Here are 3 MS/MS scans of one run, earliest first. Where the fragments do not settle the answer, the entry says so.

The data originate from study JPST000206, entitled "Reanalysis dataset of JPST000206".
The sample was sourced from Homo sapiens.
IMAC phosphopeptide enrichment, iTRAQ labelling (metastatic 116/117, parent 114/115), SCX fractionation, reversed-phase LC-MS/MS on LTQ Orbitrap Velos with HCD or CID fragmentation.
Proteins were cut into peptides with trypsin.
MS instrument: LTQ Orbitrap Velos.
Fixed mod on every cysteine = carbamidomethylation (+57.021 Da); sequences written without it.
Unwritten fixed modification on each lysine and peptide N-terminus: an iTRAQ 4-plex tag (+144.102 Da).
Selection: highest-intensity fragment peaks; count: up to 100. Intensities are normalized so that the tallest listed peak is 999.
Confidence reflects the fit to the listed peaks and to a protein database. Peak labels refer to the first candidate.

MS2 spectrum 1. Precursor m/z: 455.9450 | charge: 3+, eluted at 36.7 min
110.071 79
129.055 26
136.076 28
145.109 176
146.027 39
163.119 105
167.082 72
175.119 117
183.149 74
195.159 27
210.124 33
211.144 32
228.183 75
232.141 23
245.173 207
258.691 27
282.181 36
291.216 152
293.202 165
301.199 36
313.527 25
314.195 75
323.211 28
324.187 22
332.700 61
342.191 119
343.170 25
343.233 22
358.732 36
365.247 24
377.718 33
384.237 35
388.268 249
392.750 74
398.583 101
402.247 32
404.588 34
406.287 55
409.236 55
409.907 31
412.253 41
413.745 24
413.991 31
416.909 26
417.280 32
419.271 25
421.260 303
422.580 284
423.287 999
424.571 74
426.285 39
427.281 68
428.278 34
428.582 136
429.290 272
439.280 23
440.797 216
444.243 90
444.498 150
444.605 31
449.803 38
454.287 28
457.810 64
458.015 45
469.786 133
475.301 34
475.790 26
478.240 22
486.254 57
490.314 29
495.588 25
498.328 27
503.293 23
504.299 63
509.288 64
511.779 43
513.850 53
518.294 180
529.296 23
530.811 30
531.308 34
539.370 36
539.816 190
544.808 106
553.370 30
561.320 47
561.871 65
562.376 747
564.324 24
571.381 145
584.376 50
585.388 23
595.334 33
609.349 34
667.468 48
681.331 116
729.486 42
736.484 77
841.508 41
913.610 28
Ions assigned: nothing assigned
Best candidate: unknown

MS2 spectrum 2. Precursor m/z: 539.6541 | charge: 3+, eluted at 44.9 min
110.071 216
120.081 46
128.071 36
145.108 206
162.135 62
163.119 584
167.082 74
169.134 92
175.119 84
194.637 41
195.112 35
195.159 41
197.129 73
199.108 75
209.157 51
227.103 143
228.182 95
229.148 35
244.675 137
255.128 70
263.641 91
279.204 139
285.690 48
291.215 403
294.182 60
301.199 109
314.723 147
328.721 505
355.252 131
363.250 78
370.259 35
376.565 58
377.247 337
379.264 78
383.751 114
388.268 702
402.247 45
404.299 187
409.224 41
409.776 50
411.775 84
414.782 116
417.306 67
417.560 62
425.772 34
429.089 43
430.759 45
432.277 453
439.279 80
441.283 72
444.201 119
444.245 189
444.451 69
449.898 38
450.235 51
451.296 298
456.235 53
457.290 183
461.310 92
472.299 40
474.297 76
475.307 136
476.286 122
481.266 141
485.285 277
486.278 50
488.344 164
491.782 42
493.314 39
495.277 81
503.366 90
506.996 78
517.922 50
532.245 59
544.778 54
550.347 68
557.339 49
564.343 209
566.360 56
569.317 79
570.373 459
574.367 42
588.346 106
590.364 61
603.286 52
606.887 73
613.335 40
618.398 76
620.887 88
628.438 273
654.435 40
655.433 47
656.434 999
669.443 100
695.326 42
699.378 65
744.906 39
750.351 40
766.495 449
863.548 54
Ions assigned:
145.108,tag ion
169.134,int PV-CO
194.637,y2++
195.112,int PP
197.129,int PV
209.157,b1++
229.148,y3-H3PO4++
244.675,b2++
285.690,y4-H3PO4++
291.215,y1
294.182,int PPV
328.721,b4++
370.259,y2-H2O
377.247,b5++
383.751,y6-H3PO4++
388.268,y2
417.306,b1
425.772,b6++
432.277,y7-H3PO4++
457.290,y3-H3PO4
475.307,b7++
481.266,y7++
488.344,b2
506.996,parent-H3PO4+++
566.360,b9-H3PO4++
570.373,y4-H3PO4
628.438,a4
656.434,b4
669.443,y5-H3PO4
766.495,y6-H3PO4
863.548,y7-H3PO4
Best candidate: KAPAPPVLS[Phospho]PK
Reliability: very likely, 90%
Elemental formula: C64[13C]9H126N16[15N]3O19P
Bonds covered: 8 of 10
Species: Homo sapiens

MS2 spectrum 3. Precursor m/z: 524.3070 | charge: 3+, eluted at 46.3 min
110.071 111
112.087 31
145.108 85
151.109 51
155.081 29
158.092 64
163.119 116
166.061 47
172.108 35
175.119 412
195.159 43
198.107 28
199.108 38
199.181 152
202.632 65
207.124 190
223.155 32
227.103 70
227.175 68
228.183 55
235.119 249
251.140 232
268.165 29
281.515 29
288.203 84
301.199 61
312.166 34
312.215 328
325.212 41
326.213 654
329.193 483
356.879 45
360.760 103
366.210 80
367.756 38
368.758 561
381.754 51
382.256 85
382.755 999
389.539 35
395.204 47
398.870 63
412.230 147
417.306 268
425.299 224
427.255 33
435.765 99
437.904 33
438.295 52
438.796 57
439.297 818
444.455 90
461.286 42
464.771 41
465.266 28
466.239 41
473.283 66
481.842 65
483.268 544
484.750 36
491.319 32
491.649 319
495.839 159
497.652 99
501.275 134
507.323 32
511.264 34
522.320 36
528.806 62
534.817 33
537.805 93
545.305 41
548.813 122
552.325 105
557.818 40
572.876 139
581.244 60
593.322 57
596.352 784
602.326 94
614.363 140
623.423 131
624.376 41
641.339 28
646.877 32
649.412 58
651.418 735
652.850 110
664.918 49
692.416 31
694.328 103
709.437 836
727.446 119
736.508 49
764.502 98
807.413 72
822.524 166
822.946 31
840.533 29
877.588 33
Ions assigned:
110.071,Imm-H
112.087,Imm-R-NH3
145.108,tag ion
155.081,int PG
158.092,y1-NH3
175.119,y1
199.181,int II-CO
207.124,int PH-CO
227.175,int II
235.119,int PH
312.166,y3-NH3
326.213,b3++
329.193,y3
382.755,b4++
395.204,y7-H2O++
412.230,y4-H3PO4
417.306,b1
439.297,b5++
461.286,int PHII
483.268,y5-H3PO4
491.649,parent-H3PO4+++
495.839,b6++
572.876,b8-H3PO4++
581.244,y5
596.352,y6-H3PO4
623.423,a3
651.418,b3
694.328,y6
709.437,y7-H3PO4
736.508,a4
764.502,b4
807.413,y7
822.524,y8-H3PO4
877.588,b5
Best candidate: KPHIIIAT[Phospho]PGR
Reliability: very likely, 90%
Elemental formula: C63[13C]6H120N19[15N]2O18P
Bonds covered: 7 of 10
Species: Homo sapiens